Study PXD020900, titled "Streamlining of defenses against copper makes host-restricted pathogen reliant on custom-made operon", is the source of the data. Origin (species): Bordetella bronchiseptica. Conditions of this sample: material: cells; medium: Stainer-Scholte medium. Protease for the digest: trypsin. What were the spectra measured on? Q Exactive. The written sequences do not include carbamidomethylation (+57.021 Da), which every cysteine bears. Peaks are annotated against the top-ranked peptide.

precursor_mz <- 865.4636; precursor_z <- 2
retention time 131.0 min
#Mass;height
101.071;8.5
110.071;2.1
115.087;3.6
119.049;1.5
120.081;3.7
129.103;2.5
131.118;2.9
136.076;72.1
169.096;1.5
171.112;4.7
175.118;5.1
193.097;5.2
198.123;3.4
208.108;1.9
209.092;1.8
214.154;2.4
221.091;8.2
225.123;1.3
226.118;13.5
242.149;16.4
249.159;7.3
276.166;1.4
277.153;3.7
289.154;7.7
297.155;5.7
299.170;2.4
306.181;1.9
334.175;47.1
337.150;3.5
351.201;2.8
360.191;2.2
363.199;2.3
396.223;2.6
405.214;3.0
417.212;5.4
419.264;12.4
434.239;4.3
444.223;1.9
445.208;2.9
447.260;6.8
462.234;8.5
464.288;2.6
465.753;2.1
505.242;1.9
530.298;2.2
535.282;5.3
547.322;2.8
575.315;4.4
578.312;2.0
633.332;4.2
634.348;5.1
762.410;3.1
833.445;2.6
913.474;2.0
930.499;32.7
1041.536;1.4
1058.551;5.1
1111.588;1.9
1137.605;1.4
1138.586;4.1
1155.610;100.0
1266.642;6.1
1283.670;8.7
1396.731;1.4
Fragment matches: {"175.12": "y1 +R", "276.17": "y2 +T", "363.20": "y3 +S", "434.24": "y4 +A", "535.28": "y5 +T", "634.35": "y6 +V", "762.41": "y7 +Q", "833.45": "y8 +A", "930.50": "y9 +P", "465.75": "y9²⁺", "1058.55": "y10 +Q", "1155.61": "y11 +P", "578.31": "y11²⁺", "1283.67": "y12 +Q", "171.11": "b2 +IG", "334.18": "b3 +Y", "447.26": "b4 +L", "575.32": "b5 +Q", "417.21": "y4-NH3", "913.47": "y9-NH3", "1041.54": "y10-NH3", "1137.61": "y11-H2O", "1138.59": "y11-NH3", "1266.64": "y12-NH3", "633.33": "y12-H2O²⁺", "306.18": "a3", "419.26": "a4", "547.32": "a5", "169.10": "PA internal", "193.10": "GY-CO internal", "198.12": "QP-CO internal", "214.15": "LQ-CO internal", "221.09": "GY internal", "226.12": "QP internal", "242.15": "LQ internal", "249.16": "YL-CO internal", "277.15": "YL internal", "297.16": "QPA internal", "299.17": "AQV internal", "396.22": "PAQV internal", "405.21": "YLQ internal", "462.23": "GYLQ internal", "101.07": "imm Q", "136.08": "imm Y"}
Shortlist:
* IGYLQPQPAQVTASTR: 0.99
Elemental formula: C76H124N22O24; Error: -1.9 ppm; Explained intensity: 90%; Bonds covered: 14 of 15; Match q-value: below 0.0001; Protein's organism: Bordetella bronchiseptica; Neutral mass: 1728.913 Da; Residues the ladder does not order: I1-G2